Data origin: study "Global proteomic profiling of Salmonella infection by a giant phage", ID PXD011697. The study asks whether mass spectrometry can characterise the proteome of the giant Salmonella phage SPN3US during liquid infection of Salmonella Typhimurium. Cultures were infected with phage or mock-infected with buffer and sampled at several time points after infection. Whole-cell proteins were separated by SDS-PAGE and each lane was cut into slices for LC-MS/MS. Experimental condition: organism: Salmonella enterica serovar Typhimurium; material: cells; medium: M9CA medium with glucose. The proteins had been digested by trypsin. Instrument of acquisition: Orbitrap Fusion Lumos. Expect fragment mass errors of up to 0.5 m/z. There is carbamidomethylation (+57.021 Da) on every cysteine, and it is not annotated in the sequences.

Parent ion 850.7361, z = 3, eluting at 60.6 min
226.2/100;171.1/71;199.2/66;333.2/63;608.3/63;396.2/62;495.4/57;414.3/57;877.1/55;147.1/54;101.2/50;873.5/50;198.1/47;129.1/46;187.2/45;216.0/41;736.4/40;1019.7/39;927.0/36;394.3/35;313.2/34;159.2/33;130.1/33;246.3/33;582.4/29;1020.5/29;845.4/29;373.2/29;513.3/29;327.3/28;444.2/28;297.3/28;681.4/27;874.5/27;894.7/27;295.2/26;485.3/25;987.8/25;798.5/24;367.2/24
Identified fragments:
147.1  y1
246.3  y2
333.2  y3
608.3  y5
736.4  y6
873.5  y7
1020.5  y8
877.1  y14^2
1019.7  y17^2
199.2  b2
327.3  b3
414.3  b4
513.3  b5
798.5  b8
129.1  y1-H2O
444.2  y4-NH3
396.2  b4-H2O
582.4  b6-H2O
681.4  b7-H2O
171.1  a2
485.3  a5
874.5  y7 isotope
Best candidate: TPQSVSVVTNEEMQM(ox)HQFQSVK
Estimated confidence: 0.75
Other contenders: TPQSVSVVTNEEM(ox)QMHQFQSVK (prob. 0.20)
The peaks do not settle the modification site.